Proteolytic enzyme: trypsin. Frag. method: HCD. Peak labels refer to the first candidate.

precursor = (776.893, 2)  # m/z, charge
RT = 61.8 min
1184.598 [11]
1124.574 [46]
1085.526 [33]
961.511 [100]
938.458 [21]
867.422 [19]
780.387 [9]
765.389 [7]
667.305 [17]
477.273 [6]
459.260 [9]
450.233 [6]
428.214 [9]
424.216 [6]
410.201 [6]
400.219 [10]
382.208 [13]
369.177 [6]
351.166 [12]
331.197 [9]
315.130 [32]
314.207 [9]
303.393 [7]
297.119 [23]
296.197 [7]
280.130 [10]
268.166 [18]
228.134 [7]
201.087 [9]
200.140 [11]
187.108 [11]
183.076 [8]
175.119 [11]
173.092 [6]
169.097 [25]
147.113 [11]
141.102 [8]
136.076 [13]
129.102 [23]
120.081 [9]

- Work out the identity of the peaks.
  147.113 (y(1)); 424.216 (y(3)); 667.305 (y(6)); 780.387 (y(7)); 867.422 (y(8)); 938.458 (y(9)); 1085.526 (y(10)); 1184.598 (y(11)); 201.087 (b(2)); 369.177 (b(4)); 129.102 (y(1)-H2O); 183.076 (b(2)-H2O); 280.130 (b(3)-H2O); 351.166 (b(4)-H2O); 450.233 (b(5)-H2O); 173.092 (a(2)); 268.166 (int PAV); 120.081 (F immonium); 136.076 (Y immonium)

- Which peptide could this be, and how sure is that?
  EAPAVFASIGADYNK, probable
Likely interfering peptide: EANIYPVQVSFER (2+), giving 175.119 (y(1)); 315.130 (b(3)); 428.214 (b(4)); 765.389 (y(6)); 961.511 (y(8)); 1124.574 (y(9))